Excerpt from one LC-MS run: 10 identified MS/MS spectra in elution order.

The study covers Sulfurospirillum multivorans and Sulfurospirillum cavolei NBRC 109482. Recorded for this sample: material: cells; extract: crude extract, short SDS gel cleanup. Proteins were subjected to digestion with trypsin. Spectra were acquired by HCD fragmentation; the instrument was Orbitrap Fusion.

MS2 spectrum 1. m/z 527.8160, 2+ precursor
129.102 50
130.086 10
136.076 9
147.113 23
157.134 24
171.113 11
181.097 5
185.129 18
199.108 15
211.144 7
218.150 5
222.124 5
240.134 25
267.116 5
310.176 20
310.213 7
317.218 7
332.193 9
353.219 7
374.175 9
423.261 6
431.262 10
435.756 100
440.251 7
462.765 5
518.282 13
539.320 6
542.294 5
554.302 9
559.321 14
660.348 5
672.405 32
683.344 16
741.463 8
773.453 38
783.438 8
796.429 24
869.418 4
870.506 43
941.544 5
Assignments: 435.756 = y8^2 | 129.102 = y1-H2O | 870.506 = y8 | 773.453 = y7 | 672.405 = y6 | 157.134 = a2 | 147.113 = y1 | 185.129 = b2 | 199.108 = int(PT) | 559.321 = y5 | 171.113 = int(PT-CO) | 431.262 = y4 | 130.086 = y1-NH3 | 332.193 = y3 | 440.251 = int(PTIQ) | 539.320 = int(PTIQV) | 542.294 = y5-NH3 | 941.544 = y9 | 462.765 = y9-NH3^2 | 181.097 = int(PT-H2O)
Proposed sequence: IAPTIQVGQK, probability 0.99
Theoretical neutral mass: 1053.6182 Da
Mass error: -0.8 ppm
Share of listed intensity explained: 68%
Protein match: Periplasmic protein (SMUL_0849, A0AA86AMC3)
Location: 366-375
Organism: Sulfurospirillum multivorans
Order not shown by the fragments: G8-Q9

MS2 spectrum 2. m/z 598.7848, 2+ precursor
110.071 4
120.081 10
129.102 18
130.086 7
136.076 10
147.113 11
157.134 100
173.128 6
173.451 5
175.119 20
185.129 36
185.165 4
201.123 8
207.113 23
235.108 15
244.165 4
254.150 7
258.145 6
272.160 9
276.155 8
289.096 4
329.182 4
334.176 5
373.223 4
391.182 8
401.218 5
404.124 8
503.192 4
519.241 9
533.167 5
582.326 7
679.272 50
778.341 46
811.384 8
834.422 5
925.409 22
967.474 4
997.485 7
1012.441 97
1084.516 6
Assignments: 157.134 = a2 | 1012.441 = y8 | 679.272 = y5 | 778.341 = y6 | 185.129 = b2 | 207.113 = int(SF-CO) | 925.409 = y7 | 129.102 = y1-H2O | 235.108 = int(SF) | 147.113 = y1 | 120.081 = F immonium | 519.241 = y4 | 272.160 = b3 | 391.182 = y3 | 404.124 = int(C(+57.02)QD) | 201.123 = int(IS) | 276.155 = y2 | 254.150 = b3-H2O | 130.086 = y1-NH3 | 173.128 = int(IS-CO) | 258.145 = y2-H2O | 401.218 = b4-H2O | 334.176 = int(SFV) | 533.167 = int(C(+57.02)QDE) | 289.096 = int(C(+57.02)Q) | 503.192 = int(VC(+57.02)QD) | 244.165 = a3
Proposed sequence: AISFVC(+57.02)QDEK, probability 0.99
Theoretical neutral mass: 1195.5543 Da
Mass error: +0.6 ppm
Share of listed intensity explained: 86%
Protein match: ATP-dependent RNA helicase RhlE (rhlE2, A0AA86APU0)
Location: 345-354
Organism: Sulfurospirillum multivorans
Order not shown by the fragments: A1-I2

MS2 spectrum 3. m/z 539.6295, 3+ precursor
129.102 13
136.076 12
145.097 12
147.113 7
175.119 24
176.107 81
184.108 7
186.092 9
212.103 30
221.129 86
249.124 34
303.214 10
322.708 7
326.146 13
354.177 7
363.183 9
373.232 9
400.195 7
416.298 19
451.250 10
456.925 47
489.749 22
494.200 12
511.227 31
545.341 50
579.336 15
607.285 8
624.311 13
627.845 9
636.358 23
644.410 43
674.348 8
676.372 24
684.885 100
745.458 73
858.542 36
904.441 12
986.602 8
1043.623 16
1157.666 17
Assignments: 684.885 = y12^2 | 221.129 = a2 | 745.458 = y6 | 545.341 = y4 | 456.925 = y12^3 | 644.410 = y5 | 858.542 = y7 | 249.124 = b2 | 511.227 = int(PNNGQ) | 212.103 = int(PN) | 676.372 = y12-NH3^2 | 175.119 = y1 | 636.358 = y11^2 | 416.298 = y3 | 1157.666 = y10 | 1043.623 = y9 | 579.336 = y10^2 | 624.311 = int(PNNGQI) | 326.146 = int(PNN) | 303.214 = y2 | 627.845 = y11-NH3^2 | 373.232 = y6^2 | 986.602 = y8 | 322.708 = y5^2 | 184.108 = int(PN-CO)
Proposed sequence: FTPNNGQITVEIKR, probability 0.99
Theoretical neutral mass: 1615.8682 Da
Mass error: -0.9 ppm
Share of listed intensity explained: 76%
Order not shown by the fragments: F1-T2

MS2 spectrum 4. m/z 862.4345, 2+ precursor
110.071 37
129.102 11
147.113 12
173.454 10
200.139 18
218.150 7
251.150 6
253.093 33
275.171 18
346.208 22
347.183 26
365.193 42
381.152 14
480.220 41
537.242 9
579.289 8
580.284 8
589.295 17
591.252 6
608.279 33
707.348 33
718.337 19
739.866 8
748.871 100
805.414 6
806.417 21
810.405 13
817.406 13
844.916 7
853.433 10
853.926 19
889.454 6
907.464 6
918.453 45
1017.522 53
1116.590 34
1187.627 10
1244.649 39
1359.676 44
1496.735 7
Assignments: 748.871 = y15^2 | 1017.522 = y10 | 918.453 = y9 | 1359.676 = y14 | 365.193 = b3 | 480.220 = b4 | 1244.649 = y13 | 110.071 = H immonium | 1116.590 = y11 | 707.348 = b7 | 253.093 = int(HD) | 608.279 = b6 | 347.183 = b3-H2O | 346.208 = y4 | 806.417 = b8 | 853.926 = precursor-NH3^2 | 718.337 = y7 | 200.139 = a2 | 275.171 = y3 | 589.295 = y6 | 381.152 = int(HDGA) | 817.406 = y8 | 147.113 = y1 | 129.102 = y1-H2O | 853.433 = precursor-H2O^2 | 1187.627 = y12 | 537.242 = b5 | 739.866 = y15-H2O^2 | 580.284 = a6 | 218.150 = y2 | 1496.735 = y15 | 251.150 = int(LH) | 907.464 = b9 | 889.454 = b9-H2O | 805.414 = y16^2 | 591.252 = b6-NH3
Proposed sequence: NLHDGAVVTVENEAGAK, probability 0.99
Theoretical neutral mass: 1722.8537 Da
Mass error: +0.4 ppm
Share of listed intensity explained: 96%
Protein match: NADH-ubiquinone oxidoreductase chain G (SMUL_0201, A0AA86DX19)
Location: 761-777
Organism: Sulfurospirillum multivorans
Order not shown by the fragments: N12-E13

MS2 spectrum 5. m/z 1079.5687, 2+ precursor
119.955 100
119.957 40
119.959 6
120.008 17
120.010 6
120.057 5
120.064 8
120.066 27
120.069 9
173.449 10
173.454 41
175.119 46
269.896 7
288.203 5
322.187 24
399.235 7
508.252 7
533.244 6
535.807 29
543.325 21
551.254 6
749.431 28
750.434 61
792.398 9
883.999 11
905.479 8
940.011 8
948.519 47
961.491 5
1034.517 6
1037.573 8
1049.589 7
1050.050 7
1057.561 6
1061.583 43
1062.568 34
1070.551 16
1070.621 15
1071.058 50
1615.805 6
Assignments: 1071.058 = precursor-NH3^2 | 948.519 = y17^2 | 175.119 = y1 | 535.807 = y9^2 | 543.325 = y5 | 883.999 = y16^2 | 940.011 = y17-NH3^2 | 1615.805 = b14
Proposed sequence: FDENAAVILDNKREPIGTR, probability 0.90
Theoretical neutral mass: 2157.1178 Da
Mass error: +2.3 ppm
Share of listed intensity explained: 27%
Protein match: Large ribosomal subunit protein uL14 (rplN, A0AA86E0N2)
Location: 79-97
Organism: Sulfurospirillum multivorans
Order not shown by the fragments: F1-D2, N4-D10, N11-E14, P15-T18

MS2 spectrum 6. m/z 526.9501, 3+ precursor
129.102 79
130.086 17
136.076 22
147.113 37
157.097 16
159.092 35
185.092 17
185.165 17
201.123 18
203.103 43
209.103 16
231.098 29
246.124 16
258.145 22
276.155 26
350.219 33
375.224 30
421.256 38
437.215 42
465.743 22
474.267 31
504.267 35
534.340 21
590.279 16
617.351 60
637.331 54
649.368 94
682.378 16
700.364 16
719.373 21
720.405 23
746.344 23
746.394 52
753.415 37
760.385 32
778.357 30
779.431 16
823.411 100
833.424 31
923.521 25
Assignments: 649.368 = b6 | 129.102 = y1-H2O | 617.351 = y5 | 746.394 = y6 | 437.215 = int(HAID) | 421.256 = b4 | 147.113 = y1 | 504.267 = y4 | 350.219 = b3 | 833.424 = y7 | 375.224 = y3 | 276.155 = y2 | 258.145 = y2-H2O | 465.743 = y8^2 | 534.340 = b5 | 185.092 = int(PS) | 130.086 = y1-NH3 | 185.165 = a2 | 157.097 = int(PS-CO) | 209.103 = int(HA)
Proposed sequence: IVHAIDPSELEVEK, probability 0.99
Theoretical neutral mass: 1577.8301 Da
Mass error: -1.0 ppm
Share of listed intensity explained: 54%
Protein match: Glutamate 5-kinase (proB, A0AA86AJR0)
Location: 183-196
Organism: Sulfurospirillum multivorans
Order not shown by the fragments: I1-H3

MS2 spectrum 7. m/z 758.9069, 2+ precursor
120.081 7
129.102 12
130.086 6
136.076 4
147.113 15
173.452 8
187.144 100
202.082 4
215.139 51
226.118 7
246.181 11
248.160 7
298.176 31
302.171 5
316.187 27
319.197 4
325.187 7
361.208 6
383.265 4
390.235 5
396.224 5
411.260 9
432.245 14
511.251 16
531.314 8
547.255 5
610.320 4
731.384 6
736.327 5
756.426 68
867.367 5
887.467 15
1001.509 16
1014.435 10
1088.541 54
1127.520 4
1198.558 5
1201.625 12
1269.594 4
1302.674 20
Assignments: 187.144 = a2 | 756.426 = y7 | 1088.541 = y10 | 215.139 = b2 | 298.176 = b3-H2O | 316.187 = b3 | 1302.674 = y12 | 1001.509 = y9 | 511.251 = int(PQVAD) | 147.113 = y1 | 887.467 = y8 | 432.245 = y4 | 1201.625 = y11 | 129.102 = y1-H2O | 246.181 = y2 | 411.260 = b4-H2O | 531.314 = y5 | 325.187 = int(PQV) | 226.118 = int(PQ) | 361.208 = y3 | 130.086 = y1-NH3 | 302.171 = int(TIS) | 396.224 = int(PQVA) | 610.320 = int(PQVADV) | 202.082 = int(SN)
Proposed sequence: TITISNMPQVADVK, probability 0.99
Theoretical neutral mass: 1515.7967 Da
Mass error: +1.7 ppm
Share of listed intensity explained: 86%
Protein match: UDP-N-acetylglucosamine 1-carboxyvinyltransferase (murA, A0AA86ANM3)
Location: 38-51
Organism: Sulfurospirillum multivorans
Order not shown by the fragments: T1-I2, P8-Q9

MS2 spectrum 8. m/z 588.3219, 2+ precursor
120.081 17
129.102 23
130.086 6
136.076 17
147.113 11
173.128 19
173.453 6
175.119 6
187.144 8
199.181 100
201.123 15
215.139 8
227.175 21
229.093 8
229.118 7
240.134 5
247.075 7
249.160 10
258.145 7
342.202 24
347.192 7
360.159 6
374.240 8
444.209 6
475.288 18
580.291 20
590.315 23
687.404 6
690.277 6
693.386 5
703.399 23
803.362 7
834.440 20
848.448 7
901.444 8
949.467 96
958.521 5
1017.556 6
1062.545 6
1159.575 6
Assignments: 199.181 = a2 | 949.467 = y8 | 342.202 = b3 | 590.315 = y5 | 703.399 = y6 | 129.102 = y1-H2O | 227.175 = b2 | 834.440 = y7 | 475.288 = y4 | 201.123 = int(ID-CO) | 147.113 = y1 | 374.240 = y3 | 247.075 = int(DM) | 229.118 = int(ID) | 360.159 = int(IDM) | 1062.545 = y9 | 130.086 = y1-NH3 | 444.209 = int(IDTN)
Proposed sequence: LIDMIDTNIK, probability 0.99
Theoretical neutral mass: 1174.6268 Da
Mass error: +2.1 ppm
Share of listed intensity explained: 68%
Protein match: Type I restriction-modification system, restriction subunit R (SMUL_0930, A0AA86ALX8)
Location: 68-77
Organism: Sulfurospirillum multivorans
Order not shown by the fragments: N8-I9

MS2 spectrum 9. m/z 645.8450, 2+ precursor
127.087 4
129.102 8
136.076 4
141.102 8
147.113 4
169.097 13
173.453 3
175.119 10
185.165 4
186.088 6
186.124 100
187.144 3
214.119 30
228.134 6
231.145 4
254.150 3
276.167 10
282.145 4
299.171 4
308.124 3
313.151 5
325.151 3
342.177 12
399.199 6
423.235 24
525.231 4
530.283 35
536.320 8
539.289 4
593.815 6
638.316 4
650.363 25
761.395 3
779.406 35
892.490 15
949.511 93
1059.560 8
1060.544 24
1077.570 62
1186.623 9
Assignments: 186.124 = a2 | 949.511 = y8 | 1077.570 = y9 | 530.283 = y9-H2O^2 | 779.406 = y6 | 214.119 = b2 | 650.363 = y5 | 423.235 = y3 | 1060.544 = y9-NH3 | 892.490 = y7 | 342.177 = b3 | 175.119 = y1 | 276.167 = y2 | 536.320 = y4 | 1059.560 = y9-H2O | 186.088 = int(QG) | 399.199 = b4 | 228.134 = int(VQ) | 539.289 = y9^2 | 299.171 = int(QGL) | 325.151 = b3-NH3 | 761.395 = y6-H2O
Proposed sequence: NVQGLENIFTR, probability 0.99
Theoretical neutral mass: 1289.6728 Da
Mass error: +2.0 ppm
Share of listed intensity explained: 85%
Protein match: histidine kinase (SMUL_0766, A0AA86AJT9)
Location: 331-341
Organism: Sulfurospirillum multivorans
Order not shown by the fragments: N1-V2

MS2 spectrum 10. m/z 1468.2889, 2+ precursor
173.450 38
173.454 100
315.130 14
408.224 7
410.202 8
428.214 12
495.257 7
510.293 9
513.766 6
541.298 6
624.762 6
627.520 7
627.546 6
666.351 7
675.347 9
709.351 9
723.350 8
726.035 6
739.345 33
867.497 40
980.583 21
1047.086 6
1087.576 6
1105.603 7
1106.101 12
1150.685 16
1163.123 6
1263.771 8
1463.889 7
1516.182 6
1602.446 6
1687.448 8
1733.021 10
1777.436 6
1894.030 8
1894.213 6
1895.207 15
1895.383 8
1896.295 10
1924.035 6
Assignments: 867.497 = y7 | 980.583 = y8 | 1150.685 = y10 | 315.130 = b3 | 428.214 = b4 | 1106.101 = y20^2 iso1 | 1733.021 = y16 | 709.351 = b7-NH3 | 510.293 = y4 | 1263.771 = y11 | 410.202 = b4-H2O | 1105.603 = y20^2 | 1463.889 = y13 | 541.298 = b5
Proposed sequence: EANLIANPGC(+57.02)YPTASILGILPFLSYLK, probability 0.90
Theoretical neutral mass: 2934.5565 Da
Mass error: +2.3 ppm
Share of listed intensity explained: 34%
Protein match: N-acetyl-gamma-glutamyl-phosphate reductase (argC, A0AA86DYD9)
Location: 140-166
Organism: Sulfurospirillum multivorans
Order not shown by the fragments: E1-N3, A6-N7, P8-Y11, P12-A14, S15-I16, G18-I19, P21-L23, S24-K27